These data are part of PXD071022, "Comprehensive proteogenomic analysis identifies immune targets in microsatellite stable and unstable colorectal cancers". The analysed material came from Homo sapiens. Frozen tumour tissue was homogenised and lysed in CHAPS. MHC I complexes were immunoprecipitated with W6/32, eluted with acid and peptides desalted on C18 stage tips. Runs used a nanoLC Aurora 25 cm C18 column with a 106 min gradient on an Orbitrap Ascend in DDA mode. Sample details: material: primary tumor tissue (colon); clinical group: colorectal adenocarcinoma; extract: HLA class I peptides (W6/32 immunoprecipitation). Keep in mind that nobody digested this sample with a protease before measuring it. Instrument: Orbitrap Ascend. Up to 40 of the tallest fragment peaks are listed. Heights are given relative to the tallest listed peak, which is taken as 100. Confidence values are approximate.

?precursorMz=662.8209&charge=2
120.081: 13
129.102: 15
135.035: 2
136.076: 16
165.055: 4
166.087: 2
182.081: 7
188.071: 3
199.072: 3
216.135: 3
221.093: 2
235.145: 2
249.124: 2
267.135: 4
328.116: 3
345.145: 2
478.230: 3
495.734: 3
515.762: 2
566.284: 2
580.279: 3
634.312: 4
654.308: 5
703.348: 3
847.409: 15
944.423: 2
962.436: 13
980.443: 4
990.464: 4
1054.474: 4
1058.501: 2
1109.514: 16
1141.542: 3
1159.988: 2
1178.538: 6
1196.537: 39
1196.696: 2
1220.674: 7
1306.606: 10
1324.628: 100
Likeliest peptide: KSFDNRYFTF (secure, 99%)
PTMs: none; Elemental formula: C63H85N15O17; Theoretical neutral mass: 1323.6248 Da; Matched intensity: 73%; Backbone bonds with an ion: 6 of 9; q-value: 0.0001; Neutral mass: 1323.627 Da; Order taken from the database: N5-F8
Annotated peaks:
- F immonium, 120.081
- Y immonium, 136.076
- y1+, 166.087
- b2+, 216.135
- y2-H2O+, 249.124
- y2+, 267.135
- b4+, 478.230
- b9++, 580.279
- parent-NH3++, 654.308
- y6+, 847.409
- y7-H2O+, 944.423
- y7+, 962.436
- b8+, 1058.501
- y8+, 1109.514
- b9-H2O+, 1141.542
- y9-H2O+, 1178.538
- y9+, 1196.537
- parent+, 1324.628